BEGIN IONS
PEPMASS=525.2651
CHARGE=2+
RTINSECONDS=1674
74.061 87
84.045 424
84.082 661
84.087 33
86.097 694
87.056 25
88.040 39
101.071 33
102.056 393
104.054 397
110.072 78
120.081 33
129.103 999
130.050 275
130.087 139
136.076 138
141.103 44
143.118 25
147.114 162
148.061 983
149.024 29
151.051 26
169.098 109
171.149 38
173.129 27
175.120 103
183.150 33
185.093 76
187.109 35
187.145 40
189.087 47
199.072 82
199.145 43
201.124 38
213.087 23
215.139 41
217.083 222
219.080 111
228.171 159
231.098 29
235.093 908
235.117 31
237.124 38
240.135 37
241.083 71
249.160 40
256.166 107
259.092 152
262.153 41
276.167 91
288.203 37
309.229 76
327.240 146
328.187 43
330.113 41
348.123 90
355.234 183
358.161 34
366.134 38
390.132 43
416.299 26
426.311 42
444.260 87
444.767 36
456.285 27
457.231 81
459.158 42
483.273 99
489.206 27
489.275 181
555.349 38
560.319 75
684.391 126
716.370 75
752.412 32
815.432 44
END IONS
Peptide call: VKVVEEMSE - high, 99%
PTMs: none; Elemental formula: C44H76N10O17S; Precursor mass error: +4.4 ppm; Intensity explained: 51%; Backbone bonds with an ion: 7 of 8; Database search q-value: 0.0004; Species: Mus musculus; Measured neutral mass: 1048.516 Da; Order not shown by the fragments: V1-K2
Ion assignments: 148.061: y1 +E; 235.093: y2 +S; 366.134: y3 +M; 228.171: b2 +VK; 327.240: b3 +V; 426.311: b4 +V; 555.349: b5 +E; 684.391: b6 +E; 815.432: b7 +M; 130.050: y1-H2O; 217.083: y2-H2O; 348.123: y3-H2O; 309.229: b3-H2O; 328.187: internal-VVE; 358.161: internal-VEE; 390.132: internal-EEM; 456.285: internal-KVVE; 457.231: internal-VVEE; 84.045: immonium E-H2O; 84.082: immonium K-NH3; 102.056: immonium E; 104.054: immonium M

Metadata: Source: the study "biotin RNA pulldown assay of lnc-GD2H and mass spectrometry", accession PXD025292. Species sampled: Mus musculus. Conditions of this sample: strain: C2C12; material: myoblast cell protein extract; treatment: biotinylated lnc-GD2H RNA pulldown; extract: streptavidin RNA pulldown, excised gel band. Proteins were proteolysed with trypsin. Instrument = Q Exactive.